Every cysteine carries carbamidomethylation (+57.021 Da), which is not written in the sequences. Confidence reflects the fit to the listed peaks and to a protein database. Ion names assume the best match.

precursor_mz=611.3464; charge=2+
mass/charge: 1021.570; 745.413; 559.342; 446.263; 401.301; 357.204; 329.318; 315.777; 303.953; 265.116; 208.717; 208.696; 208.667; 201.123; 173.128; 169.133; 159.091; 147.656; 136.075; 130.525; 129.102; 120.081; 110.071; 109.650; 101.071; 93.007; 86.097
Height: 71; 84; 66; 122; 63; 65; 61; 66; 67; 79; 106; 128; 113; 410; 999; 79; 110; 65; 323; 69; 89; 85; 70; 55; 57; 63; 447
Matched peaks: [(446.263, "y4"), (559.342, "y5"), (745.413, "y6"), (1021.570, "y8"), (201.123, "b2"), (129.102, "y1-H2O"), (173.128, "a2"), (86.097, "Imm-L/I"), (136.075, "Imm-Y"), (159.091, "Imm-W")]
Candidates:
  TVIYWLAEVK [fairly high, 90%]
Mods: none
Chemical formula: C60H92N12O15
Calculated monoisotopic mass: 1220.6805 Da
Error: -1.9 ppm
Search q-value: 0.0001
Precursor neutral mass: 1220.678 Da
Residues whose order the peaks leave open: T1-V2, I3-Y4, A7-K10

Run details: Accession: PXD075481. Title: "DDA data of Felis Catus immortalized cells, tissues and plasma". This sample is of Felis catus origin. The peptides result from digestion with trypsin. How were the spectra acquired? On Q Exactive HF, using HCD.